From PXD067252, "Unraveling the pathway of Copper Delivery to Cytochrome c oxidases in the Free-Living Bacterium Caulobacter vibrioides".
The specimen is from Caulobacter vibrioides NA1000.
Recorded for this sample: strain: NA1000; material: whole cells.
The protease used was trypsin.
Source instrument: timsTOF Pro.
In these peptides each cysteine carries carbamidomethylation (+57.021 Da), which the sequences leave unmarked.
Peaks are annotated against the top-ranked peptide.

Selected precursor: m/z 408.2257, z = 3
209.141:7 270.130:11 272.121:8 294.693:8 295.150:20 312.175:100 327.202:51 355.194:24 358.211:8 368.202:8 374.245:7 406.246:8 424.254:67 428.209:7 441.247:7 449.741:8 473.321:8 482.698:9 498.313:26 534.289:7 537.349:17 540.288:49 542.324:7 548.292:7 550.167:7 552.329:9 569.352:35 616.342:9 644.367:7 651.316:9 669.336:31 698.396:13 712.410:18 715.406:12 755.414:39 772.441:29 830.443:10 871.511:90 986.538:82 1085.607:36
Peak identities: 358.21: y6 2+ | 772.44: y7 | 871.51: y8 | 986.54: y9 | 1085.61: y10 | 498.31: y4-NH3 | 569.35: y5-NH3 | 698.40: y6-NH3 | 755.41: y7-NH3 | 209.14: a2
Best hit: HVDVGEALRAR - very strong
Formula: C51H87N19O16; Monoisotopic mass: 1221.6578 Da; Error: -2.1 ppm; Cleavages seen: 5 of 10; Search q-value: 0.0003; Species: Caulobacter vibrioides; Precursor neutral mass: 1221.655 Da; Order not shown by the fragments: E6-R11